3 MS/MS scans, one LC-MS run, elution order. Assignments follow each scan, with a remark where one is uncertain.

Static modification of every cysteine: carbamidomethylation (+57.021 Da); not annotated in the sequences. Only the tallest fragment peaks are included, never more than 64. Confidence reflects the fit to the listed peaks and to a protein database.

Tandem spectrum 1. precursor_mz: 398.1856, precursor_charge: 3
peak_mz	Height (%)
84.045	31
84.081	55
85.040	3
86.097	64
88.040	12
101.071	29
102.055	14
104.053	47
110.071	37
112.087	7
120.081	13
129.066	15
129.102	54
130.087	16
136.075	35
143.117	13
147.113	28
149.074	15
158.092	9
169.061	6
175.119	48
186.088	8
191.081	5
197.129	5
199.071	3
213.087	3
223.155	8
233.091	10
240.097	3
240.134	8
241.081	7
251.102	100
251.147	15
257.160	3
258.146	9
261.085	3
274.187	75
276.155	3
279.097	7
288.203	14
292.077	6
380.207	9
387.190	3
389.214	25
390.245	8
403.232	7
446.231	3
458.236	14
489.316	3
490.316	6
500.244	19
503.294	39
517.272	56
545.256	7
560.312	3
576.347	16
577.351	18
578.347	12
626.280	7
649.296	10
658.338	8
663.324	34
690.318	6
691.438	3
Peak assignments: nothing assigned
Proposed peptides: none found
Observed mass: 1191.535 Da

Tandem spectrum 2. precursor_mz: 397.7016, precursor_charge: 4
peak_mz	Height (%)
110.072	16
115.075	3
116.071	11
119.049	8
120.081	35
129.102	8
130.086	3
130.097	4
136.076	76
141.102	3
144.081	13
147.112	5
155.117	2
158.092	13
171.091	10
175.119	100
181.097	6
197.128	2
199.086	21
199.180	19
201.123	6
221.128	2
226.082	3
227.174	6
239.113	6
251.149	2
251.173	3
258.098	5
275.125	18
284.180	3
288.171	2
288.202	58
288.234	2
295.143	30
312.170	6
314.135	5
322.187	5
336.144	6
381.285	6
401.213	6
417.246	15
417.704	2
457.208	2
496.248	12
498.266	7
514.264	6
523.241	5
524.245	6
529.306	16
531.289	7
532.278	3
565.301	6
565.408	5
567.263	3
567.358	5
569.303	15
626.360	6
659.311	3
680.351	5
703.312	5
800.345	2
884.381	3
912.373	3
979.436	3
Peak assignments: nothing assigned
Proposed peptides: unidentified
Observed mass: 1586.777 Da

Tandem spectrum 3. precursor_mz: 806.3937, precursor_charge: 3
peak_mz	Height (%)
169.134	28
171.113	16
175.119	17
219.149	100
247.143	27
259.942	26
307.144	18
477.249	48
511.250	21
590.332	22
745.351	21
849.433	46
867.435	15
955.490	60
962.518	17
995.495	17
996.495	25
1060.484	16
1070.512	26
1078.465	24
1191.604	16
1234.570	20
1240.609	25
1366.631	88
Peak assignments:
y4: 511.25
y6 +FS: 745.35
y8 +PL: 955.49
y9 +D: 1070.51
y11 +GI: 1240.61
b9: 1078.47
b11 +VG: 1234.57
Proposed peptides: {"HPLQSEEQEVGIDPLFSYSNK": "90%"}
Molecular formula: C107H161N27O37; Explained intensity: 27%; Backbone bonds with an ion: 7 of 20; Observed mass: 2416.159 Da

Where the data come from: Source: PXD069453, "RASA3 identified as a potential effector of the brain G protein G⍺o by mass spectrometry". This sample is of Mus musculus origin. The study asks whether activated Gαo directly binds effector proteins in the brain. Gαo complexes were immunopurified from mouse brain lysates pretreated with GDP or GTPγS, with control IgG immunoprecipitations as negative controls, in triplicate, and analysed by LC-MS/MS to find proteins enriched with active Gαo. Experimental condition: material: whole brain lysate immunoprecipitate; treatment: control IgG IP; extract: gel plug in-gel tryptic digest. Cleavage enzyme: trypsin. MS used: Q Exactive Plus.